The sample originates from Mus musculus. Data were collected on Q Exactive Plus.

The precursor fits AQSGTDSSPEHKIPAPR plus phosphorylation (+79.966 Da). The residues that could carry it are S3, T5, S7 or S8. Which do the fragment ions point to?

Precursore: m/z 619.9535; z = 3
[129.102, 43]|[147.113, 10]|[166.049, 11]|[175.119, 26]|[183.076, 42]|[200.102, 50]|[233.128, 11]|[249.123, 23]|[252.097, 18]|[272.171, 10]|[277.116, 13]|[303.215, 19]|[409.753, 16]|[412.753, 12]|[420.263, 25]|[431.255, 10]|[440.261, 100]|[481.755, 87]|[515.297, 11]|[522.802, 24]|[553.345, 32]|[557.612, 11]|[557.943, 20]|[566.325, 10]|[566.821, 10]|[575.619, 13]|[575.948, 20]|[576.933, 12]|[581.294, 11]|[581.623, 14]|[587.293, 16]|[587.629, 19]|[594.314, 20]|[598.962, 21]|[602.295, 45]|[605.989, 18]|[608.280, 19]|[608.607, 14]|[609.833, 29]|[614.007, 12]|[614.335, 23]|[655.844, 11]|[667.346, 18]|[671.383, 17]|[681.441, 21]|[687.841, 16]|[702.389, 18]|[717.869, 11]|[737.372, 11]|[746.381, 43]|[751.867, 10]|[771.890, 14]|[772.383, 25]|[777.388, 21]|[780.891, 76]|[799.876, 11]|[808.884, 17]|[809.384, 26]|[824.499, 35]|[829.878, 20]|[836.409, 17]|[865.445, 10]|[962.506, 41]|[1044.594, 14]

The site is S3, and the peptide is written AQS(+79.97)GTDSSPEHKIPAPR. S3 fits y13(2+) at 717.869 and y14(2+) at 746.381; the alternative, T5, fails to. Evidence: y11(2+) at 609.833, y12(2+) at 667.346 and y14(2+) at 746.381. Fits S3. Does not fit S7. The ion evidence from y11(2+) at 609.833, y12(2+) at 667.346 and y14(2+) at 746.381 matches a modified S3 and not a modification on S8.

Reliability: 85%
Other possibilities: AQSGT(+79.97)DSSPEHKIPAPR (confidence 10%)
Matched peaks (best match): 440.26 is y4, 780.89 is y15-H3PO4(2+), 200.10 is b2, 746.38 is y14(2+), 183.08 is b2-NH3, 553.35 is y5, 609.83 is y11(2+), 175.12 is y1, 522.80 is y9(2+), 681.44 is y6, 829.88 is y15(2+), 587.63 is precursor-H3PO4(3+) 13C, 702.39 is int PEHKIP, 667.35 is y12(2+), 409.75 is y7(2+), 587.29 is precursor-H3PO4(3+), 1044.59 is y9, 717.87 is y13(2+), 737.37 is y14-H2O(2+), 272.17 is y2